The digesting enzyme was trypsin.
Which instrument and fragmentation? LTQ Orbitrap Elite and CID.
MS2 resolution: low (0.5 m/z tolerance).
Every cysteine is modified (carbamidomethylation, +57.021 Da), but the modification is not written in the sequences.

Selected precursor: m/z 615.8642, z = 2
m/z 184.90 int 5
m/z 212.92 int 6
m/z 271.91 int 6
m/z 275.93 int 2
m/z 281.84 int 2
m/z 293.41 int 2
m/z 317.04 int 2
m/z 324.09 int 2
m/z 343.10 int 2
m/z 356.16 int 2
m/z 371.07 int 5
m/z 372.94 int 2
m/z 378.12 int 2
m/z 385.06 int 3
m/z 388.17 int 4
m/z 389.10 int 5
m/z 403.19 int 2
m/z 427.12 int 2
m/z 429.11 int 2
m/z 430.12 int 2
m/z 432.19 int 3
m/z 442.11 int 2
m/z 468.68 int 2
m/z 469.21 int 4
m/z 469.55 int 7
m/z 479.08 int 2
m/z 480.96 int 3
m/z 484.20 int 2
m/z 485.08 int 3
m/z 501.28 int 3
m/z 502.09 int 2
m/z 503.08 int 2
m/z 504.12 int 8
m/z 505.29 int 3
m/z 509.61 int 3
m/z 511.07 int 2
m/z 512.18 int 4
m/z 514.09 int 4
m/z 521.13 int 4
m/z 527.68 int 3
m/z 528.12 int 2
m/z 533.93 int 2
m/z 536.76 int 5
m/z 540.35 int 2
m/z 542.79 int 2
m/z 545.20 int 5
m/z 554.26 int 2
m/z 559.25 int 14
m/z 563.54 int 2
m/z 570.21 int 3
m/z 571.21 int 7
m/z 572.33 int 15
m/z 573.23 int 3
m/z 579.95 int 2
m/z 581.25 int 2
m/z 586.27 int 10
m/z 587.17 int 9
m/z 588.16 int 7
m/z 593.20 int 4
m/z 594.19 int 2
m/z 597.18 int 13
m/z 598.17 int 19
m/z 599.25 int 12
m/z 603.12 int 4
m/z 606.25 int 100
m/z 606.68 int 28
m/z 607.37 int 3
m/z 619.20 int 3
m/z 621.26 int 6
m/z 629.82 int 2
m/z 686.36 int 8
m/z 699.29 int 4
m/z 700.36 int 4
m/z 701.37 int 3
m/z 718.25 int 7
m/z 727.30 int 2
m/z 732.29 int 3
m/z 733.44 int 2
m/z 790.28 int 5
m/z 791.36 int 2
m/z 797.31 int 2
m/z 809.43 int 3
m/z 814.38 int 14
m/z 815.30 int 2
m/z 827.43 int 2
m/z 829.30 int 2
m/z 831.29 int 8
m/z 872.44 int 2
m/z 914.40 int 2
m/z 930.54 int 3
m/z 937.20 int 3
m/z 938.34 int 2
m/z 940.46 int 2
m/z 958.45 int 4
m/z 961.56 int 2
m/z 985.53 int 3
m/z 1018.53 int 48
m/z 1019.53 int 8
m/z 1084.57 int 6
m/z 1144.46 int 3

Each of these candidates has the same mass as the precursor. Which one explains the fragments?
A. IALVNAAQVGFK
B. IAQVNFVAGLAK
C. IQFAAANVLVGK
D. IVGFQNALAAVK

Answer: D, IVGFQNALAAVK.

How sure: 0.99
Fragment ions: 388.17 [y4]; 501.28 [y5]; 545.20 [b5]; 559.25 [y11(2+)]; 572.33 [y6]; 573.23 [y6 isotope]; 606.68 [precursor-H2O(2+)]; 686.36 [y7]; 814.38 [y8]; 815.30 [y8 isotope]; 914.40 [b9]; 961.56 [y9]; 985.53 [b10]; 1018.53 [y10]; 1019.53 [y10 isotope]; 1084.57 [b11]